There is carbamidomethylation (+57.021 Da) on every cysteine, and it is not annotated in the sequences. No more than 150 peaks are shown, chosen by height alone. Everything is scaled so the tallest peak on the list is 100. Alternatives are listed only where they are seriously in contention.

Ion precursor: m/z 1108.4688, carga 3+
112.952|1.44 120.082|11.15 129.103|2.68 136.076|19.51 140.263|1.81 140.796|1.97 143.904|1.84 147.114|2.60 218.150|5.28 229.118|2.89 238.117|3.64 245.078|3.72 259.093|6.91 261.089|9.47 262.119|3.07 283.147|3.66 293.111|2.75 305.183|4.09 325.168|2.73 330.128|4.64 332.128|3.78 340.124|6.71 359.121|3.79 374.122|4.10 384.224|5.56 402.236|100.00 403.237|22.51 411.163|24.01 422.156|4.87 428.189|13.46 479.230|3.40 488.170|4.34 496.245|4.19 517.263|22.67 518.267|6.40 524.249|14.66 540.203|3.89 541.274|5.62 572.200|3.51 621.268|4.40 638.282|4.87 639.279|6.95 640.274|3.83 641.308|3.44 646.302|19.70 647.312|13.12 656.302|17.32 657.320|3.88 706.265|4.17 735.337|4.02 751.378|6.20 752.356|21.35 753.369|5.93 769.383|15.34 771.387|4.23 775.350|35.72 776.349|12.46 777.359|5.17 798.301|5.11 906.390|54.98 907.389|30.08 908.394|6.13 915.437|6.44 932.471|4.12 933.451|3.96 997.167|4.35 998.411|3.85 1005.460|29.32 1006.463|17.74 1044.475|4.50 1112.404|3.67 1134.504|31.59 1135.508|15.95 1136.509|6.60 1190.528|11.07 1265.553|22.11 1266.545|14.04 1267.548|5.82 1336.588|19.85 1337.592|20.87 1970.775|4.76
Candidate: QNNAIDIYEEYFNDEEAMEVMEEDPSAK
Confidence in the match: 99%
Chemical formula: C141H207N33O56S2 | Theoretical neutral mass: 3322.3806 Da | Precursor mass error: +1.2 ppm | Bonds covered: 17 of 27 | Source protein: Dynein axonemal intermediate chain 2 (DNAI2, Q9GZS0) | Species: Homo sapiens | Neutral mass: 3322.385 Da
Ions assigned:
imm F: 120.082
y1-H2O: 129.103
imm Y: 136.076
y1: 147.114
y2: 218.150
ID internal: 229.118
DE internal: 245.078
EE internal: 259.093
ME internal: 261.089
FN internal: 262.119
y3: 305.183
EEA internal: 330.128
EAM internal: 332.128
b3-NH3: 340.124
NDE internal: 359.121
DEE internal: 374.122
y4-H2O: 384.224
y4: 402.236
y4 isotope: 403.237
b4-NH3: 411.163
YEE internal: 422.156
b4: 428.189
y5: 517.263
y5 isotope: 518.267
b5-NH3: 524.249
b5: 541.274
b6-H2O: 638.282
b6-NH3: 639.279
y6: 646.302
b6: 656.302
b7-H2O: 751.378
b7-NH3: 752.356
b7: 769.383
y7: 775.350
y7 isotope: 776.349
y8: 906.390
y8 isotope: 907.389
y8 2nd isotope: 908.394
y9: 1005.460
y9 isotope: 1006.463
b9-NH3: 1044.475
y10: 1134.504
y10 isotope: 1135.508
y10 2nd isotope: 1136.509
b10: 1190.528
y11: 1265.553
y12: 1336.588
y12 isotope: 1337.592

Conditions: This sample is of Homo sapiens origin. The sample was digested using trypsin. Frag. method: HCD.